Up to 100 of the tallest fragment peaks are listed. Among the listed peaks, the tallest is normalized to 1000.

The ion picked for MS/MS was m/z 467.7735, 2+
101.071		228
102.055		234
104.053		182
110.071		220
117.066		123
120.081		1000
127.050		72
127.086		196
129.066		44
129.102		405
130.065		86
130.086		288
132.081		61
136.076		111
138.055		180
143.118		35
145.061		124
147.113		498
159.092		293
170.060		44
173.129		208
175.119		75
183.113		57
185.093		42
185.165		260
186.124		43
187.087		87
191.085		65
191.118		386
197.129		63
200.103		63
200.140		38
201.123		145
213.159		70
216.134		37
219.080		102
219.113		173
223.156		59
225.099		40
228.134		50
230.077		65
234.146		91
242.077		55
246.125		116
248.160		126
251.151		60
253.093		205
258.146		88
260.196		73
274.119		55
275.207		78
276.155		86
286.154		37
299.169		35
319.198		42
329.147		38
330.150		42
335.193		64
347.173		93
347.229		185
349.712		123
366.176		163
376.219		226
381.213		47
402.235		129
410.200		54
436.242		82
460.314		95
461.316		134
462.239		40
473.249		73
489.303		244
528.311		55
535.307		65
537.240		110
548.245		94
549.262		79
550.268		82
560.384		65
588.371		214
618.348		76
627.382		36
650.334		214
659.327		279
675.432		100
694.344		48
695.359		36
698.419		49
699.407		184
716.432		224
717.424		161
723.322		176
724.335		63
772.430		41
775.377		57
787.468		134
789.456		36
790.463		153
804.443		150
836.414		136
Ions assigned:
147.113,y1 +K
248.160,y2 +T
319.198,y3 +A
376.219,y4 +G
489.303,y5 +I
588.371,y6 +V
716.432,y7 +Q
787.468,y8 +A
219.113,b2 +FA
347.173,b3 +Q
129.102,y1-H2O
130.086,y1-NH3
698.419,y7-H2O
699.407,y7-NH3
349.712,y7-H2O 2+
191.118,a2
299.169,int AQV
101.071,immonium Q
120.081,immonium F
Peptide candidates:
#1 FAQVIGATK 99%
Chemical formula: C43H71N11O12
Calculated monoisotopic mass: 933.5284 Da
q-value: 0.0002
Measured neutral mass: 933.532 Da
Probably co-isolated: VWDVTTSK/2 at m/z 468.24, with y2 234.146, b2 286.154, y3 335.193, y4 436.242, y5 535.307, y6 650.334, y7 836.414

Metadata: The protease here was trypsin. Peptides were fragmented with HCD.